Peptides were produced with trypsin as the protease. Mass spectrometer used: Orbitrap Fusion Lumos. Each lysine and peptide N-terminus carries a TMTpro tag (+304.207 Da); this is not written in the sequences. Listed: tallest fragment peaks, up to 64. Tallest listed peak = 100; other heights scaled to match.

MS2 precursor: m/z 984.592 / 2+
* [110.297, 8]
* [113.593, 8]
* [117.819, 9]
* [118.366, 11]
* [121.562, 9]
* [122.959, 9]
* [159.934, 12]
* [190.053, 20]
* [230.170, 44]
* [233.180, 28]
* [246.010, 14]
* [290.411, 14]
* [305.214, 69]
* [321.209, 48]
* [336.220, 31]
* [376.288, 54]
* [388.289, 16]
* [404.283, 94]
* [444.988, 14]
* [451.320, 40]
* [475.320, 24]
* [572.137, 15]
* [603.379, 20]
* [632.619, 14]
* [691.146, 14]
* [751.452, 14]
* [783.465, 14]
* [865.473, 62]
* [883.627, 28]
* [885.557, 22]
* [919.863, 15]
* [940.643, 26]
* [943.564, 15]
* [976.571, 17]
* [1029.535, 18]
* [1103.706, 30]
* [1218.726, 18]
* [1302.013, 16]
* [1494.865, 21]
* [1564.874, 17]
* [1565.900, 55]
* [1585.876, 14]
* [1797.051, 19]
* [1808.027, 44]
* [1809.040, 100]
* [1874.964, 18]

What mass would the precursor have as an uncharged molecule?
The value is 1967.169 Da, the product of (m/z − 1.00728) and 2.

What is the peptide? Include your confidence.
* VAQFDYGKK, 0.99

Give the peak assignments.
305.214 is intact tag; 376.288 is a1; 404.283 is b1; 451.320 is y1; 475.320 is b2; 603.379 is b3; 865.473 is b5; 883.627 is y2; 940.643 is y3; 1103.706 is y4; 1218.726 is y5

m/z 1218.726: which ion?
The ion y5 gives the peak at m/z 1218.726; it corresponds to the last 5 residues (DYGKK), charge 1+.

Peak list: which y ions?
y1, y2, y3, y4 and y5.

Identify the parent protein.
ATPase family AAA domain-containing protein 3A (Atad3a, Q925I1), residues 505 to 513.